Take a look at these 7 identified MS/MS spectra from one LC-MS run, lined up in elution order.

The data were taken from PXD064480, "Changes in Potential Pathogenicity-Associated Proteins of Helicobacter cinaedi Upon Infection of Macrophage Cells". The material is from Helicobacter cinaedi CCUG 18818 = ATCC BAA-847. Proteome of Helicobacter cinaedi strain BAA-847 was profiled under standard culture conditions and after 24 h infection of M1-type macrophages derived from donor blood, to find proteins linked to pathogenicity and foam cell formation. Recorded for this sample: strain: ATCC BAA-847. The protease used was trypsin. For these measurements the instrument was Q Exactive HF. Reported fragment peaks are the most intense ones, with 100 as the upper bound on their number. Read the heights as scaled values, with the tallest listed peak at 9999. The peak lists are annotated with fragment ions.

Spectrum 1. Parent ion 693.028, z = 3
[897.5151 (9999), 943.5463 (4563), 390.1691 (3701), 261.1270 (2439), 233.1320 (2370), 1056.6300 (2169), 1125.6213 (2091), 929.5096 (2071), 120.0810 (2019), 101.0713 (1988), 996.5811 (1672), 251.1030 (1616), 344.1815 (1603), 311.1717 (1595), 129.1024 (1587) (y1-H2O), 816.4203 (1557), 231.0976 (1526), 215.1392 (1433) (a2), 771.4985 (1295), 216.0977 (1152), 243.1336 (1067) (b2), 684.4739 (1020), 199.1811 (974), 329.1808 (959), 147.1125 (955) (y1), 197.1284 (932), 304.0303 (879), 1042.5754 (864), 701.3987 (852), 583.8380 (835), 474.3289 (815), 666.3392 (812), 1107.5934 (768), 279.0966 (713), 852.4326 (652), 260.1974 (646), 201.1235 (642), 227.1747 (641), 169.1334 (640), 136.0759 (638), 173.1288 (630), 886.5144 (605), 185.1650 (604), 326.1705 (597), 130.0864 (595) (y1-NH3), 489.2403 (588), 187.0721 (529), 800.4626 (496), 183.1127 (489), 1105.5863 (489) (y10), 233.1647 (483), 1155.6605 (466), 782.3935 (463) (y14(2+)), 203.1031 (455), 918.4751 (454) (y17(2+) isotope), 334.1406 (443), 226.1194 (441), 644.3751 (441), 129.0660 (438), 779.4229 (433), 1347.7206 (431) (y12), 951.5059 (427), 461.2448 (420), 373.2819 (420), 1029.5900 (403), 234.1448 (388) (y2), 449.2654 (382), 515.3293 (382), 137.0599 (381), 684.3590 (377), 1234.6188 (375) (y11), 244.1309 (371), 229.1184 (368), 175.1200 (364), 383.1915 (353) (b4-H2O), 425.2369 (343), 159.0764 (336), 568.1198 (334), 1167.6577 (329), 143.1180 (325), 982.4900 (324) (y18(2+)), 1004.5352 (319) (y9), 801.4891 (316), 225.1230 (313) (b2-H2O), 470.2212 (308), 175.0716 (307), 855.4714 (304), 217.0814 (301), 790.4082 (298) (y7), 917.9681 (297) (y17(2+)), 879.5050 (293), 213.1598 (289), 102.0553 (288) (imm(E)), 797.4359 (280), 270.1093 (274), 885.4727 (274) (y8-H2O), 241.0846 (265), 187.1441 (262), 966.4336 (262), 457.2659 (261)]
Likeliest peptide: IESALSELETTLKNENASK 90%
Share of listed intensity explained: 12% | Protein match: Chaperone protein DnaK (dnaK, A0AAI8MM49) | Precursor neutral mass: 2076.062 Da
Probable co-eluting peptide: TELIIGDENLIR, 2+, precursor 693.39. Ions: y1 at 175.1200 | b2 at 231.0976 | b3 at 344.1815 | b4 at 457.2659 | y4 at 515.3293 | y5 at 644.3751 | y7 at 816.4203 | y8 at 929.5096

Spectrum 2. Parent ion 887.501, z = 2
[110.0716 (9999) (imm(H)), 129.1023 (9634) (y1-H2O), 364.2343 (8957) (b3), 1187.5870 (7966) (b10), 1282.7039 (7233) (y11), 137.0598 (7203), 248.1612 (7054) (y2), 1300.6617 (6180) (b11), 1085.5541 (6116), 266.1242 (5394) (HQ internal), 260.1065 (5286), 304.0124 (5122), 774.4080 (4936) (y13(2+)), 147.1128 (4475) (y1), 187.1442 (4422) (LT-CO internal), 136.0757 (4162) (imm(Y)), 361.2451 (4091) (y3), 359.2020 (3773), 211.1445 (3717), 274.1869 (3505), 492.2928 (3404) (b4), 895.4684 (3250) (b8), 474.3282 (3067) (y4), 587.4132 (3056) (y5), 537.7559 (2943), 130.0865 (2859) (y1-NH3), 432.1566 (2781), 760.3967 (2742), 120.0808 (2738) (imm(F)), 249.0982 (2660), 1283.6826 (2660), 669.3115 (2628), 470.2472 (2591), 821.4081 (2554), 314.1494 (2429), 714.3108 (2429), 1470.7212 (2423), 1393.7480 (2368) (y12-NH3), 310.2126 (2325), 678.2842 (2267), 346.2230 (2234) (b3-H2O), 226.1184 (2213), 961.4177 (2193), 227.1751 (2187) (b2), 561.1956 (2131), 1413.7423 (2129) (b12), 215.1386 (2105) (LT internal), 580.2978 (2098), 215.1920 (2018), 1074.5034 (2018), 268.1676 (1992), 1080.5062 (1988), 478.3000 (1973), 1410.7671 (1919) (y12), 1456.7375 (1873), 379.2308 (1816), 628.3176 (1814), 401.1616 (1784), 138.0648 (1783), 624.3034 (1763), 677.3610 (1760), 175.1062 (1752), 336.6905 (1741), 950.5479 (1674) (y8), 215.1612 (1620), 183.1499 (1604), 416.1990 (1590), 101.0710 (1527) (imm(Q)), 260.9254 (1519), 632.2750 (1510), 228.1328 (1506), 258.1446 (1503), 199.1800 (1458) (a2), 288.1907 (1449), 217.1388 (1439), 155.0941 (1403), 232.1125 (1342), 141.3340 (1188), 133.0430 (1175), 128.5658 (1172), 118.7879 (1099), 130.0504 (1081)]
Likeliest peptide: LLHQGQFAYEILLTK 99%
Share of listed intensity explained: 49% | Protein match: Transcription-repair-coupling factor (mfd, A0AAI8MJG0) | Precursor neutral mass: 1772.987 Da

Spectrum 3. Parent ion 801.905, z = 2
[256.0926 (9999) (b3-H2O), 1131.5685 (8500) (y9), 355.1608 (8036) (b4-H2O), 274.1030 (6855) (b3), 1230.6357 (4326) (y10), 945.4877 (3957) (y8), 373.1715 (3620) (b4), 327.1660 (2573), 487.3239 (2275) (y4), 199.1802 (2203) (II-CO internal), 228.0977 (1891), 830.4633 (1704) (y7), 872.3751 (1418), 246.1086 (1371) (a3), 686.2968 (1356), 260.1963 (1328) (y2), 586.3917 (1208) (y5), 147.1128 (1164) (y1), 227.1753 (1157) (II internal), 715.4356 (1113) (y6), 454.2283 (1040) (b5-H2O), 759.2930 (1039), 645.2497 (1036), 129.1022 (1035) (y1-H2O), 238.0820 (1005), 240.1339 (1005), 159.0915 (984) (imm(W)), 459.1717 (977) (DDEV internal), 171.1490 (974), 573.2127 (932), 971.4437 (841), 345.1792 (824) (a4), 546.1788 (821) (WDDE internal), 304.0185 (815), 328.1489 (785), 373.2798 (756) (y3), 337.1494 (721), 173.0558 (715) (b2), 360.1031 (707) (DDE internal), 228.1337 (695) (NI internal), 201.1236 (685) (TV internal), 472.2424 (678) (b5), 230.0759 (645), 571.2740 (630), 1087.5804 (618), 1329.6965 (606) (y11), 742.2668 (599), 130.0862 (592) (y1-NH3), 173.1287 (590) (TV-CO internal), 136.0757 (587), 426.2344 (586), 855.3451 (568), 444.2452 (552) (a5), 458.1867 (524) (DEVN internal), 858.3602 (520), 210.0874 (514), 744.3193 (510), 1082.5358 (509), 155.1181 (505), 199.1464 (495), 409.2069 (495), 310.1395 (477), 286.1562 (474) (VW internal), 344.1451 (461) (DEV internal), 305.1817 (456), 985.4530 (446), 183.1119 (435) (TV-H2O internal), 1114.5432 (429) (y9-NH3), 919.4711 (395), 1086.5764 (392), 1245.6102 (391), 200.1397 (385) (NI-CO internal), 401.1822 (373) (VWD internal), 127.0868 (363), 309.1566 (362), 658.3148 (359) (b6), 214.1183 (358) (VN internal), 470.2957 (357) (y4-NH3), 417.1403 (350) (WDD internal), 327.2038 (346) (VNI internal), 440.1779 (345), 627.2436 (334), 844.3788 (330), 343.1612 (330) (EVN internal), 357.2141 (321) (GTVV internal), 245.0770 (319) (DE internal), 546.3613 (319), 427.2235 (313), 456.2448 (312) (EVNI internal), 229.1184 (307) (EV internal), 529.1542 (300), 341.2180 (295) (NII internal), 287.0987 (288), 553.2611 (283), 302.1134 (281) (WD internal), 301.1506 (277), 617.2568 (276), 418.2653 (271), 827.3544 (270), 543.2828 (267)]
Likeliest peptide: DGTVVWDDEVNIIK 99%
Share of listed intensity explained: 71% | Precursor neutral mass: 1601.795 Da

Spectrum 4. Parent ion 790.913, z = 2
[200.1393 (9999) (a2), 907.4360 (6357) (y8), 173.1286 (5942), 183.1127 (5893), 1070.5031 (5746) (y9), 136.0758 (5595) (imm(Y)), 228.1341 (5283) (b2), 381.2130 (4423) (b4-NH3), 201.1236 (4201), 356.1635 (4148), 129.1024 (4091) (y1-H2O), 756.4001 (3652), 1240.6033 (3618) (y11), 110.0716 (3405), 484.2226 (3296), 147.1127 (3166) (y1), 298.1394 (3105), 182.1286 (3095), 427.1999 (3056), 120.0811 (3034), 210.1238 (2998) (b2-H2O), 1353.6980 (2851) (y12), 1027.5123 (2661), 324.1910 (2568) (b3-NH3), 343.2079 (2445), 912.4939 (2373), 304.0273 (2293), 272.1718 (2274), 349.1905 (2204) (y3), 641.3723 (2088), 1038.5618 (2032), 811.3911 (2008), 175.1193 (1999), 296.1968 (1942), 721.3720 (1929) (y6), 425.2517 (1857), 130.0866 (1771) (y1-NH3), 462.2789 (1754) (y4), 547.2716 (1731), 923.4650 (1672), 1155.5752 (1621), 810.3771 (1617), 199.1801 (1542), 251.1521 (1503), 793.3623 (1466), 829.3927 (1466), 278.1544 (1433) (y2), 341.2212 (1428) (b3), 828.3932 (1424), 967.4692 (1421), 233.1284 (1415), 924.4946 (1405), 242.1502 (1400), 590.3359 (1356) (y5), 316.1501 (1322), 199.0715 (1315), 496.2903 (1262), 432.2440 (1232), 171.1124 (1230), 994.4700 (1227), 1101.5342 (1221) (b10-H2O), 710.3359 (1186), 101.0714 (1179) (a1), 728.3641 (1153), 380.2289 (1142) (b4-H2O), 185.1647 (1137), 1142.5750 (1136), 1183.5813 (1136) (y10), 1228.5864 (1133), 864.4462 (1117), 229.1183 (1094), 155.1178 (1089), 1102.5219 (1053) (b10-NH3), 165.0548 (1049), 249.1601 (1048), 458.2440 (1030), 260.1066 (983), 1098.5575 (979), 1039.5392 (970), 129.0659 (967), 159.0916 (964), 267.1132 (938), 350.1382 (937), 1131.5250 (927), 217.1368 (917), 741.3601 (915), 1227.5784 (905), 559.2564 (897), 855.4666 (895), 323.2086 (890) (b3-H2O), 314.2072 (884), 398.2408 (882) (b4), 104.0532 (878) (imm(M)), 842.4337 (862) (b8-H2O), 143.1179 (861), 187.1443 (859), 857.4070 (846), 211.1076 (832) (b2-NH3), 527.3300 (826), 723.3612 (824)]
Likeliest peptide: QVIGLYGEMQLAMK 99%
Share of listed intensity explained: 39% | Protein match: Uncharacterized protein (HCBAA847_2283, A0AAI8MPR2) | Precursor neutral mass: 1579.811 Da

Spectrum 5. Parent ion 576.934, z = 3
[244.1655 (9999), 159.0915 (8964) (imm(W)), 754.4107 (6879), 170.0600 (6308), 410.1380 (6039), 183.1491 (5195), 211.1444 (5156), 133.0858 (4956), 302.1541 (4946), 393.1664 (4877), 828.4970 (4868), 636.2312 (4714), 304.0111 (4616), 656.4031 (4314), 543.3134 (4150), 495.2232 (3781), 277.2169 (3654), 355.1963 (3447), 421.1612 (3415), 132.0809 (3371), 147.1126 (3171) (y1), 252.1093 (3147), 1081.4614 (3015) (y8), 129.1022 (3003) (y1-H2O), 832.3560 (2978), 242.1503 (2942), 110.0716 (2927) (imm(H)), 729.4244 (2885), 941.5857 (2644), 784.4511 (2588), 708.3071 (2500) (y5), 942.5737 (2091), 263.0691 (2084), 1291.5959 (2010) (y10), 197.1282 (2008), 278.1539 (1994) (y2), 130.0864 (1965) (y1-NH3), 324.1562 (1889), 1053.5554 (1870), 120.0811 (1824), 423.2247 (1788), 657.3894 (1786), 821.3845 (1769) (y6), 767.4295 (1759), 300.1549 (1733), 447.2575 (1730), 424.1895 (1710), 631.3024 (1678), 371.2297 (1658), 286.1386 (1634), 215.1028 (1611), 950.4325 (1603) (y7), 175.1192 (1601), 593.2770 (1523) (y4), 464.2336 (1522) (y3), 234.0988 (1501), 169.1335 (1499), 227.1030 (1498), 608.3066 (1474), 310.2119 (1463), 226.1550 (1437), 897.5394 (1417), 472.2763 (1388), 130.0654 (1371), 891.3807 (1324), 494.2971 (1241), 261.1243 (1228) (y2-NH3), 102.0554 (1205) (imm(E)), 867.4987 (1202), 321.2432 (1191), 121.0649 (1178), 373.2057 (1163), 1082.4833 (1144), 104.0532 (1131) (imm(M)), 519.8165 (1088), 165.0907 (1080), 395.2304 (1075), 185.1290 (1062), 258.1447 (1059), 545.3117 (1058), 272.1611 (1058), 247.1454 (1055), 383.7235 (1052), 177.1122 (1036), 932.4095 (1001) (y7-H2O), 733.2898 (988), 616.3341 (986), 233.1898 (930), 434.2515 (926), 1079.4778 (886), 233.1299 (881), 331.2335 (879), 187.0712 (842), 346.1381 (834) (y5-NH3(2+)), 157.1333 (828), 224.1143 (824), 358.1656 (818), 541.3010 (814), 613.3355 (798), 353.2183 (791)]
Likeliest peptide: WGGHPLMELDEWMK 99%
Share of listed intensity explained: 18% | Protein match: UDP-3-O-acylglucosamine N-acyltransferase (lpxD, A0AAI8QG35) | Precursor neutral mass: 1727.780 Da
Probable co-eluting peptide: M[Oxidation]DFPEPVIQIAVEPK, 3+, precursor 576.97. Ions: y2 at 244.1655 | b2 at 263.0691 | y3 at 373.2057 | b3 at 410.1380 | y4 at 472.2763 | y5 at 543.3134 | b5 at 636.2312 | y6 at 656.4031 | b6 at 733.2898 | b7 at 832.3560 | y8 at 897.5394

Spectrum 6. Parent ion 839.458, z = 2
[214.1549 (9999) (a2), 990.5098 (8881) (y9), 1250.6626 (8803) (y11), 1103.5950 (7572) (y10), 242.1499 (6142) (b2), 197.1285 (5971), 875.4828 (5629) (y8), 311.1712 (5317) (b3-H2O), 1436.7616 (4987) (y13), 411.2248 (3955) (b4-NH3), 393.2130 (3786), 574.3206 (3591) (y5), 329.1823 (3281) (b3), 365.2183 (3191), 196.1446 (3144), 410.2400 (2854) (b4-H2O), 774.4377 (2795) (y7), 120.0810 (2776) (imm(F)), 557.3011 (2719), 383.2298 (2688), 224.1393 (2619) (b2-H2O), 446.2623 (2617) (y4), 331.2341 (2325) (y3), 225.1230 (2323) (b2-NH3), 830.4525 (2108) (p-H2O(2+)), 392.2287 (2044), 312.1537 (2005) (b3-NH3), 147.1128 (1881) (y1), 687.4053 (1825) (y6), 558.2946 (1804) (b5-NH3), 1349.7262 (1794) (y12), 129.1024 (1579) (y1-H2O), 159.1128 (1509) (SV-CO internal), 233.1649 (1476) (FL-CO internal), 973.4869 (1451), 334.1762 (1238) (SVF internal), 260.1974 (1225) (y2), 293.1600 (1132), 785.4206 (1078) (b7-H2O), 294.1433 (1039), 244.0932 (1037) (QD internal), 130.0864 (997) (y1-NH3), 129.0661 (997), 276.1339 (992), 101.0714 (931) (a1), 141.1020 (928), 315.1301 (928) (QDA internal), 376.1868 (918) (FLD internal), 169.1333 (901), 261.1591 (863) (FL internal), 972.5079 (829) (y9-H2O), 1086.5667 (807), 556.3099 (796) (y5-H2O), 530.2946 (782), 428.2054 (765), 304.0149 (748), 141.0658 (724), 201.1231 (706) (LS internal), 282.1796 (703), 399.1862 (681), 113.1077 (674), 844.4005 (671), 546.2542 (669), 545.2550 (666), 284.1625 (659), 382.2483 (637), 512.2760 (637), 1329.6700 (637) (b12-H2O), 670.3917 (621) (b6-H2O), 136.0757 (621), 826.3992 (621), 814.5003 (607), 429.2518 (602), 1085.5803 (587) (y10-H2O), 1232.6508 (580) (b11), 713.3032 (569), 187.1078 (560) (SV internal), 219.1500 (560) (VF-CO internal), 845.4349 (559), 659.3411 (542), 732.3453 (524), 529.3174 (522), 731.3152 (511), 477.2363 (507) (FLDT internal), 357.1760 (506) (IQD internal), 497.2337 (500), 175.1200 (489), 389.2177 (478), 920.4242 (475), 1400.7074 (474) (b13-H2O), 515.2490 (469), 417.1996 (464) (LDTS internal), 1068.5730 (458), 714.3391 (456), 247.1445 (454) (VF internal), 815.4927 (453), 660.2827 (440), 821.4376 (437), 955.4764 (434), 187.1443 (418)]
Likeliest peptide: QLSVFLDTSIQDALK 99%
Share of listed intensity explained: 70% | Protein match: CBS domain protein (HCBAA847_0763, A0AAI8MM15) | Precursor neutral mass: 1676.901 Da

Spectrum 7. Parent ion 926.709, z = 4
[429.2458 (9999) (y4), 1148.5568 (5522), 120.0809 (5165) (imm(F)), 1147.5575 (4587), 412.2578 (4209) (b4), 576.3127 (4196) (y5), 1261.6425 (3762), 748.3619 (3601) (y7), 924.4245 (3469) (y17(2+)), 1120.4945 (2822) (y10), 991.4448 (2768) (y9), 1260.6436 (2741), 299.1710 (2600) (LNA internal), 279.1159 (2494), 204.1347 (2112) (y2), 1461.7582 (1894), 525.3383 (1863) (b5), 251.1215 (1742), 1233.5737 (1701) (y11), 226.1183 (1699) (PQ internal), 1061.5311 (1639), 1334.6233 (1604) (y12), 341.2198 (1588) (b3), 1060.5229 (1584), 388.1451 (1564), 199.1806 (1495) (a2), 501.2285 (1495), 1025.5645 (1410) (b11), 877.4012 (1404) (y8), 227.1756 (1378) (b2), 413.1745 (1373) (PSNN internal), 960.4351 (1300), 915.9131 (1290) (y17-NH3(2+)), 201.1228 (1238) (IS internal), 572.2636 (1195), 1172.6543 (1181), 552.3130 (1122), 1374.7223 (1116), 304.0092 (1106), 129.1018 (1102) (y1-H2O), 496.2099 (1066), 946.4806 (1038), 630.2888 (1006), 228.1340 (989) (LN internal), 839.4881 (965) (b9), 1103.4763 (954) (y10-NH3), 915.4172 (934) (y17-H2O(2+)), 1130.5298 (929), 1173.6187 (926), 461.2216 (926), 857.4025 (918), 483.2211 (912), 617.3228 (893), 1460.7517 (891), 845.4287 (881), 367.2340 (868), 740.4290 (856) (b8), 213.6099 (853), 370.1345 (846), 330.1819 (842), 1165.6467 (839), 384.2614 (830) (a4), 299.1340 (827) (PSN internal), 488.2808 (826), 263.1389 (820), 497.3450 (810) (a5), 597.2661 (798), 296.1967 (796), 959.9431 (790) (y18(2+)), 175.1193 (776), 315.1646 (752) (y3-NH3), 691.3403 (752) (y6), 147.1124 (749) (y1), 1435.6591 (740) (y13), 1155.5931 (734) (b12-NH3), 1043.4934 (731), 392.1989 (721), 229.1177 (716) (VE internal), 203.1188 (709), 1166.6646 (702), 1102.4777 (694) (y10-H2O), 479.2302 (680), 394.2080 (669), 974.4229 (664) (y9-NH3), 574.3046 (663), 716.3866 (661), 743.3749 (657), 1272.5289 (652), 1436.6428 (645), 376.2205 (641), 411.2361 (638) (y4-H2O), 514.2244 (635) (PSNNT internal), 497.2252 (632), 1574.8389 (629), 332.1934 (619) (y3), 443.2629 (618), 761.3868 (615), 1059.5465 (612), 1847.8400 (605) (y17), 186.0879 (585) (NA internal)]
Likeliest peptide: ILNAISAGVEGFIGGSADLAPSNNTTLENEGDFPQGK 99%
Share of listed intensity explained: 54% | Protein match: Transketolase (tktA, A0AAI8MN88) | Precursor neutral mass: 3702.807 Da
Probable co-eluting peptide: FMLSLLSNTEVEALER, 2+, precursor 926.48. Ions: y1 at 175.1193 | b2 at 279.1159 | b3 at 392.1989 | b4 at 479.2302 | y4 at 488.2808 | y5 at 617.3228 | y8 at 946.4806 | y9 at 1060.5229 | y10 at 1147.5575 | y11 at 1260.6436 | y13 at 1460.7517